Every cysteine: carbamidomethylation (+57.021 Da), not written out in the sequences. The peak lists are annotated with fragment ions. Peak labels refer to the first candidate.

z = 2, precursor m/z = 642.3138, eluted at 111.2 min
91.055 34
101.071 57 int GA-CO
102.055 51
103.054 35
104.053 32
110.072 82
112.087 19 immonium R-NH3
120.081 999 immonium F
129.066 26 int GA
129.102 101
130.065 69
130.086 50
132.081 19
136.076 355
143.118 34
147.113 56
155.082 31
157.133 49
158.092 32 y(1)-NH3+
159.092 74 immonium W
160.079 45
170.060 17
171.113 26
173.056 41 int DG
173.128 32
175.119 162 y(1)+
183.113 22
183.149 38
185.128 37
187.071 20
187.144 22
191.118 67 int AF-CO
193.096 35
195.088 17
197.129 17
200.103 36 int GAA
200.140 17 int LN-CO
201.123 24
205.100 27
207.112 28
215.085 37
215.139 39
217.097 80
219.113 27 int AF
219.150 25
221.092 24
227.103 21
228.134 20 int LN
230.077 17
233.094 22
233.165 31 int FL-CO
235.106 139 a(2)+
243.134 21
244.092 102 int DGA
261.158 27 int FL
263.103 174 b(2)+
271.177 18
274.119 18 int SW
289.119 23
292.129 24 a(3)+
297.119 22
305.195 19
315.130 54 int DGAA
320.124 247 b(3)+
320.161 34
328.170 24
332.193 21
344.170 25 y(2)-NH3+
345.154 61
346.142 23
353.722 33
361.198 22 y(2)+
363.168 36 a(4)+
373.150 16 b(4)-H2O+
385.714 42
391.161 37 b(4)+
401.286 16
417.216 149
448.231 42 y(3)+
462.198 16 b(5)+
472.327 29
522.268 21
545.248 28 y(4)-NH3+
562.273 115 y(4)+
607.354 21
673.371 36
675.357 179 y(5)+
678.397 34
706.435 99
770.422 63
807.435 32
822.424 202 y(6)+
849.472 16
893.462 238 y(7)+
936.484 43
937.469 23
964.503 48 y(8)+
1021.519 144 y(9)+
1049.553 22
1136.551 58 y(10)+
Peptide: FDGAAFLNSWR [99%]
PTMs: none
Share of listed intensity explained: 58%
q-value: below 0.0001
Precursor neutral mass: 1282.613 Da

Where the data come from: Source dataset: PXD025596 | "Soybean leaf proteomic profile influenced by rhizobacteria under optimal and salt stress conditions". The sample derives from Glycine max. Soybean seeds were inoculated with the rhizobacteria Rhizobium sp. SL42, Hydrogenophaga sp. SL48, or both, with or without Bradyrhizobium japonicum, and grown under optimal or 150 mM NaCl conditions. Leaf proteomes were compared between inoculated and control plants to study growth promotion and salt stress responses. The digestion used trypsin. Measurements were performed with Q Exactive HF as the instrument.